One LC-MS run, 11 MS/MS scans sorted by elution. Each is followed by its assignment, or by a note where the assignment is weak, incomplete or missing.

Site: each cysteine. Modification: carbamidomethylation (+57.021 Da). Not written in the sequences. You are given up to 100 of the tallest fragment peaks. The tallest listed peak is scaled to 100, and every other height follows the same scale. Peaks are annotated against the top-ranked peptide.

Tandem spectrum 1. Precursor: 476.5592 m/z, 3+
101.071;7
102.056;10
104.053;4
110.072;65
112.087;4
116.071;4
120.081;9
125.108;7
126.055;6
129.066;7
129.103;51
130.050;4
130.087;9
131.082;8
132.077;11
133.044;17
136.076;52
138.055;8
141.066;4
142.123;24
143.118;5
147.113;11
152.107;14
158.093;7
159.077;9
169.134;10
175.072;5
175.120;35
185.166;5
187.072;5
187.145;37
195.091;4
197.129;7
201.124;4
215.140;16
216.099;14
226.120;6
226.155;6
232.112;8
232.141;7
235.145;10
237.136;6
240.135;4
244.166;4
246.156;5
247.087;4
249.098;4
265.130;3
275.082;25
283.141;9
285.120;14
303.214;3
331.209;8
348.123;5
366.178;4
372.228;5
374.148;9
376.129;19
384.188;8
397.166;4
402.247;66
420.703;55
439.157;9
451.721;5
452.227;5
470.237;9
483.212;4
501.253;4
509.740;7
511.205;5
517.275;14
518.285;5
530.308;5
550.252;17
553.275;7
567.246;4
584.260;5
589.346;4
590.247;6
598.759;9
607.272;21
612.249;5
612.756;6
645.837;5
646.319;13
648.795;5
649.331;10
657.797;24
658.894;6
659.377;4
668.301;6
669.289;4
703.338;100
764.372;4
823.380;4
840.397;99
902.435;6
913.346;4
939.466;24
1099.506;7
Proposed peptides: no confident match

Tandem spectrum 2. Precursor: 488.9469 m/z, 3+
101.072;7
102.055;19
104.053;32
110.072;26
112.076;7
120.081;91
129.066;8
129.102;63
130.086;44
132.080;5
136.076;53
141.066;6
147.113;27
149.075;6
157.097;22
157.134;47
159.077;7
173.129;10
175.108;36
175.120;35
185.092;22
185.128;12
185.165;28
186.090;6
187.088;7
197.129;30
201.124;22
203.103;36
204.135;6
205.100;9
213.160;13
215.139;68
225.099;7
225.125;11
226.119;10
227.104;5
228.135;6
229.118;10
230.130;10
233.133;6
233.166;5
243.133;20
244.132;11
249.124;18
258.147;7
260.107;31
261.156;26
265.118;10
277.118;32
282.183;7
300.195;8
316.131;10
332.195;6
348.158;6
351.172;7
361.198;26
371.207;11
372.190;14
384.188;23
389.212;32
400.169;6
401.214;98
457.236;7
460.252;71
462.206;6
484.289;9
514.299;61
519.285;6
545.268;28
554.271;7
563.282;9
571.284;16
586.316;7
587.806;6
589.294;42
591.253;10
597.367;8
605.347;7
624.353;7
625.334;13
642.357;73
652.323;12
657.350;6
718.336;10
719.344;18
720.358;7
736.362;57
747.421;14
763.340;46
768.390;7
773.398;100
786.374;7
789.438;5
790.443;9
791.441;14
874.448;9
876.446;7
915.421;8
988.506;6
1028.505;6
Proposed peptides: not identified
Several fragments fit a peptide of similar m/z: ELFEAGANK [z=2] - 147.113 (y1), 243.133 (b2), 261.156 (y2), 332.195 (y3), 389.212 (y4), 460.252 (y5), 589.294 (y6), 718.336 (b7), 736.362 (y7)

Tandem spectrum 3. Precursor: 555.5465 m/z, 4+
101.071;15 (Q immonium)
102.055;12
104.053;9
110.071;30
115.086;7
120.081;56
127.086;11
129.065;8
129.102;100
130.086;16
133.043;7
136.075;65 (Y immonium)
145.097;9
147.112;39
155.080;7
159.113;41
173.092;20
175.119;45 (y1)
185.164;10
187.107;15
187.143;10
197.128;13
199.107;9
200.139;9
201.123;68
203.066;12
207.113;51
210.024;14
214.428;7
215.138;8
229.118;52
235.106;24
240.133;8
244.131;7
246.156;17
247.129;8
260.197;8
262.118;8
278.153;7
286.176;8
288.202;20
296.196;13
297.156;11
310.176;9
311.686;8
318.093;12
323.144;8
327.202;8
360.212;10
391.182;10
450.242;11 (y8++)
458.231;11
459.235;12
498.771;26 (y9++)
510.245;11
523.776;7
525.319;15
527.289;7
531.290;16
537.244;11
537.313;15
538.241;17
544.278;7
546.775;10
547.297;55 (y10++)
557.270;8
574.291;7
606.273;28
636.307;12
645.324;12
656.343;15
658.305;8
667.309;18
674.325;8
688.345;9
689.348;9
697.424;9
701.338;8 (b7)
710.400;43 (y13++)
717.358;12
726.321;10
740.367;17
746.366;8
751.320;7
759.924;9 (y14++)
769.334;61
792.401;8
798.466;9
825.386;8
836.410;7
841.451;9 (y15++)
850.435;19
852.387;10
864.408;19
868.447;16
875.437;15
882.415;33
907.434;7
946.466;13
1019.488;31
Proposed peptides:
1. SGPPAQYVPTKPPPGPGYRPR	70%

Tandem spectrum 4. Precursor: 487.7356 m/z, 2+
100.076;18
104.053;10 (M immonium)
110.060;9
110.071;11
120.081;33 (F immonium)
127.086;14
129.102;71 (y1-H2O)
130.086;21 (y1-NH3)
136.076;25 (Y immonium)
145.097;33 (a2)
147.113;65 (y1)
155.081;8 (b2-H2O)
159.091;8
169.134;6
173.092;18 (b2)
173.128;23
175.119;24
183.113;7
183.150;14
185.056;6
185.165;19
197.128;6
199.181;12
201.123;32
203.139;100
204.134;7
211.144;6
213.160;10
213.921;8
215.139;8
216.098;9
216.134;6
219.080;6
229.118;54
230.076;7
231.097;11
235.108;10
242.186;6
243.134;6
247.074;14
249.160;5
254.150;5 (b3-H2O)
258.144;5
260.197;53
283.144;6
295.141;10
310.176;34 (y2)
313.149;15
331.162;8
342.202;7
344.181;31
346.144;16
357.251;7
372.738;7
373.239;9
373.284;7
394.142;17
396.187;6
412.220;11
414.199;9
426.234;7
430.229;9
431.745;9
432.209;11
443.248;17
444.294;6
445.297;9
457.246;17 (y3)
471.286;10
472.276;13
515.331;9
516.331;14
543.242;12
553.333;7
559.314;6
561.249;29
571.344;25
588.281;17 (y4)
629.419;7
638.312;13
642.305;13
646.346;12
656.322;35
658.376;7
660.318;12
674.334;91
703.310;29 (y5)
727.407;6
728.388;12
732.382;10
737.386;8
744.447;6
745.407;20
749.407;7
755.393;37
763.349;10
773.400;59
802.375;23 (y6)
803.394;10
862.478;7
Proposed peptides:
1. ATVDMFYK	95%
Modifications: none | Cleavages seen: 6 of 7

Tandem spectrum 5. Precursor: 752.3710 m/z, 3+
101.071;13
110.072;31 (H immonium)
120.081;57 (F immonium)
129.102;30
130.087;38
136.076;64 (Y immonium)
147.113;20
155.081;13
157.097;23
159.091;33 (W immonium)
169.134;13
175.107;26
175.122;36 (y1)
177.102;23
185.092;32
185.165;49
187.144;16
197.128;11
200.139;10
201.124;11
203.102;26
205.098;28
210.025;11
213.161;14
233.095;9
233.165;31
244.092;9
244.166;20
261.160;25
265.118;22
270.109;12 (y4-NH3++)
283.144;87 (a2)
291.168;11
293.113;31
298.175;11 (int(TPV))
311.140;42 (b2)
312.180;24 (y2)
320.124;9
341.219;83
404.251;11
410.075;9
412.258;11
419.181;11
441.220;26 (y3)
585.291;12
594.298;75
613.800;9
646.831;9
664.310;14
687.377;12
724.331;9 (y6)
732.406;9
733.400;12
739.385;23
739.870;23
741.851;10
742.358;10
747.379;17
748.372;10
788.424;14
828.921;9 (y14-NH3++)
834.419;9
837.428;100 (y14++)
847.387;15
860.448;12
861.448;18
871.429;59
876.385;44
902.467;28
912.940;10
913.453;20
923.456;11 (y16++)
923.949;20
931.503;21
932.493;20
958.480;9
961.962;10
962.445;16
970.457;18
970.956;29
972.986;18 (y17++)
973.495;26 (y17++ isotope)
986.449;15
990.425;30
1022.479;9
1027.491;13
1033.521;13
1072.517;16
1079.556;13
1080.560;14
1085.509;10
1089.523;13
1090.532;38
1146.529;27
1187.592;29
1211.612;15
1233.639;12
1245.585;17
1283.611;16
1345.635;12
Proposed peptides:
1. YFVGDPVWTPVNRPADEHR	85%
Modifications: none | Cleavages seen: 7 of 18

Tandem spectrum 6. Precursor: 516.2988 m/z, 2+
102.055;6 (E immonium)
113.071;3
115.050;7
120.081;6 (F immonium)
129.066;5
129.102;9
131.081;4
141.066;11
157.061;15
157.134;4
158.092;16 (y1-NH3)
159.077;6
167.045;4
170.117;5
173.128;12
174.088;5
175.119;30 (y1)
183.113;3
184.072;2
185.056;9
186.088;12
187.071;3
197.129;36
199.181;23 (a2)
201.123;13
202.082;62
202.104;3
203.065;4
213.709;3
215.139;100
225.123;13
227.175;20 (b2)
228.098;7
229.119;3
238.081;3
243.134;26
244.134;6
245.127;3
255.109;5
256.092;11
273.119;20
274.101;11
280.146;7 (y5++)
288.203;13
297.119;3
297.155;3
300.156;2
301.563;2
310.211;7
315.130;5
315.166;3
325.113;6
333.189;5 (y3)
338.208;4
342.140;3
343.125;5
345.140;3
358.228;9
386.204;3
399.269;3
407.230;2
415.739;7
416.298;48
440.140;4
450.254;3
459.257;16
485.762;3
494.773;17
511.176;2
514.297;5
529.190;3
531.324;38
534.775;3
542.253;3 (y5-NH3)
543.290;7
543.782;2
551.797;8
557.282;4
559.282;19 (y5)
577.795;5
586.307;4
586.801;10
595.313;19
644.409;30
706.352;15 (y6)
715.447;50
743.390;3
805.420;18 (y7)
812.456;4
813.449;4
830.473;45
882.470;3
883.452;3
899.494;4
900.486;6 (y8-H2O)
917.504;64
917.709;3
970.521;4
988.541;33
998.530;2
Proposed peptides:
1. LLVFPEGTR	70%

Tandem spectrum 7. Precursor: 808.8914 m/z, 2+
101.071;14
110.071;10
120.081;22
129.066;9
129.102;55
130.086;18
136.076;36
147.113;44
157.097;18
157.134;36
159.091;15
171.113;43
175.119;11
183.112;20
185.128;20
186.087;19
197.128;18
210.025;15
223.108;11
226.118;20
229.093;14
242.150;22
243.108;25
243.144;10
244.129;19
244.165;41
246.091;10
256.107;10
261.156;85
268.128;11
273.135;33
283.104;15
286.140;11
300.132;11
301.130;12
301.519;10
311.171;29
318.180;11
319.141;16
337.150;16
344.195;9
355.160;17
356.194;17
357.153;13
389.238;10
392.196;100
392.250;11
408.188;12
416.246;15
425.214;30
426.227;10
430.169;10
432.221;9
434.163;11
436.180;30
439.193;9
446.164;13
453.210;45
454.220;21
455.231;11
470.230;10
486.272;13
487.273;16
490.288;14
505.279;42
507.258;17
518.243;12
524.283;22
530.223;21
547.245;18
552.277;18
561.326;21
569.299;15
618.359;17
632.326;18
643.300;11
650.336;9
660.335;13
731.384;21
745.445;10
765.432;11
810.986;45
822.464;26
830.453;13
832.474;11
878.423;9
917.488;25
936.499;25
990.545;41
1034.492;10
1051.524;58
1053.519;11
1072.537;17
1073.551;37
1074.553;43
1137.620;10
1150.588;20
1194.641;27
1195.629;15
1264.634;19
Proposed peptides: unidentified

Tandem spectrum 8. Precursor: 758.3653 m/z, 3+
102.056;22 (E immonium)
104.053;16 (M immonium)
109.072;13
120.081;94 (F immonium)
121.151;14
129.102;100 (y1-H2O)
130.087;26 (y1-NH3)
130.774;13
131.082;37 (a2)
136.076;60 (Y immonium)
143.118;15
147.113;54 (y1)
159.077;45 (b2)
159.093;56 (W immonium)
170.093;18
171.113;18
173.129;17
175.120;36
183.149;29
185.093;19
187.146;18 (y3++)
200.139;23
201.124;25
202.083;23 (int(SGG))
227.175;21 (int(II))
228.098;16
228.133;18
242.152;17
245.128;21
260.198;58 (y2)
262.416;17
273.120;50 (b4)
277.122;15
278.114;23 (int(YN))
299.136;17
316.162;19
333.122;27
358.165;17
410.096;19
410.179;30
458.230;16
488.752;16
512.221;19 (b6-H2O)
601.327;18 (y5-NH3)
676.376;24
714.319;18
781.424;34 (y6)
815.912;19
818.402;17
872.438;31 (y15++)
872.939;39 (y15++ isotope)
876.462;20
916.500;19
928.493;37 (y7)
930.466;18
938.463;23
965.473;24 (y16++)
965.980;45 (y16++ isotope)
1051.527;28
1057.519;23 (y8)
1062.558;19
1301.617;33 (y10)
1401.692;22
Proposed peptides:
1. ASGGAWGGTKVDEEFYNMIIK	99%
Modifications: none | Cleavages seen: 11 of 20

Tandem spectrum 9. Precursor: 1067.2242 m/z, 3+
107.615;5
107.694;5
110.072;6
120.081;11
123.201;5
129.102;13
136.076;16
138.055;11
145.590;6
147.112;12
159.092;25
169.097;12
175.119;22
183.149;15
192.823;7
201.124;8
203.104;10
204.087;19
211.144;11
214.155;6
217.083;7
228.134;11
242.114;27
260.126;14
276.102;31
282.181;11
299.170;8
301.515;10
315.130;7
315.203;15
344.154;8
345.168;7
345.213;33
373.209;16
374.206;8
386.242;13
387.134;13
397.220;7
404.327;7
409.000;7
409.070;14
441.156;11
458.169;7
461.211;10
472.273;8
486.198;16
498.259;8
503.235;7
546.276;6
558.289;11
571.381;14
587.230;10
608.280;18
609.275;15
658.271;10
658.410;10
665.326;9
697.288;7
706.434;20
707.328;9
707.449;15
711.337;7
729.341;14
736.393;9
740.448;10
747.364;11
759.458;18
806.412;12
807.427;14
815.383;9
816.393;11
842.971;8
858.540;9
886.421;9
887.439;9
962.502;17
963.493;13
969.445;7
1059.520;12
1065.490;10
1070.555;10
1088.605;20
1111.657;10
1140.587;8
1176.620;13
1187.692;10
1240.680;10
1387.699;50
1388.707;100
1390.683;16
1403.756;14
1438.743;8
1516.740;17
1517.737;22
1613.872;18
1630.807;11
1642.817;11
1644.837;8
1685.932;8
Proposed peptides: not identified

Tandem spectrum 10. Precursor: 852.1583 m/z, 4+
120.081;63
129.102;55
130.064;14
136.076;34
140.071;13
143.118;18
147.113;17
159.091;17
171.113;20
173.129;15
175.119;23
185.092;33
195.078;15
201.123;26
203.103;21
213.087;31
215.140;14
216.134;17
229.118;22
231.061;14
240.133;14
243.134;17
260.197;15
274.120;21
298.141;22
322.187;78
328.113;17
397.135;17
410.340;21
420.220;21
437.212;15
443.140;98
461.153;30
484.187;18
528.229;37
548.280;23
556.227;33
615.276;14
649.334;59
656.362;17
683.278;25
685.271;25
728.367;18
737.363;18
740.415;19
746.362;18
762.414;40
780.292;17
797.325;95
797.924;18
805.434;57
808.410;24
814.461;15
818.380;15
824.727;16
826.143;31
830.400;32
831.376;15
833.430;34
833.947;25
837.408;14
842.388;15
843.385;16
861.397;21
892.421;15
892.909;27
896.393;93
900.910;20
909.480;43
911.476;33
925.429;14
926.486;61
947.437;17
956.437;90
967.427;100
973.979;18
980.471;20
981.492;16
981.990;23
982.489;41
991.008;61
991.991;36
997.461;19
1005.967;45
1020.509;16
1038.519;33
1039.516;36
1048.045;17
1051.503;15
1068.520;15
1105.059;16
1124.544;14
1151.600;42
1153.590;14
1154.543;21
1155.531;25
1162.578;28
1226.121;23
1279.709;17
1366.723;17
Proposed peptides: unassigned

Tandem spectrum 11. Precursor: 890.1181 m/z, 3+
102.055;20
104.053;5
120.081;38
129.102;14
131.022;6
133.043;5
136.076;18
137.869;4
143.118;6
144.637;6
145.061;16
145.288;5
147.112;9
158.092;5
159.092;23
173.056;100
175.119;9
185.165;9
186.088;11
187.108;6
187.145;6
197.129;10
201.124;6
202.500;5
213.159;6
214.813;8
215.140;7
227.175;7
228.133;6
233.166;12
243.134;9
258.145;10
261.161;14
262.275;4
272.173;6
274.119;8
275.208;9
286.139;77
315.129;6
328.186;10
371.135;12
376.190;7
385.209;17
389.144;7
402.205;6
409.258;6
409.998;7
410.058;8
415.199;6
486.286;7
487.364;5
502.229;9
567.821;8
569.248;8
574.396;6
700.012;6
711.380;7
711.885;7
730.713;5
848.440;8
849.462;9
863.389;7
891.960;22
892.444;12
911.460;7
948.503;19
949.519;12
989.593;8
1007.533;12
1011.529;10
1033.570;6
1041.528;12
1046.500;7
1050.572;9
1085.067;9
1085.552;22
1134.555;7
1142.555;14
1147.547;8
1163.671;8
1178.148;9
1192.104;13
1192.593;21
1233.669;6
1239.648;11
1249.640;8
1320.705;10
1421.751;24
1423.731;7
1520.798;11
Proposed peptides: none found

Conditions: The sample comes from Dreissena rostriformis bugensis. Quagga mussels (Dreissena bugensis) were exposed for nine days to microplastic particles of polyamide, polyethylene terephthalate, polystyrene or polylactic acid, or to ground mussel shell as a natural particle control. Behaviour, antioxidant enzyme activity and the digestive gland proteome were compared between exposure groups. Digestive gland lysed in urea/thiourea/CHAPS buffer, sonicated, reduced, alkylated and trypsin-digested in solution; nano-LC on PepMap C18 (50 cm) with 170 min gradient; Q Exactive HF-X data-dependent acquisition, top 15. Sample details: material: digestive gland. Protease used: trypsin. Analysis was carried out on Q Exactive HF-X.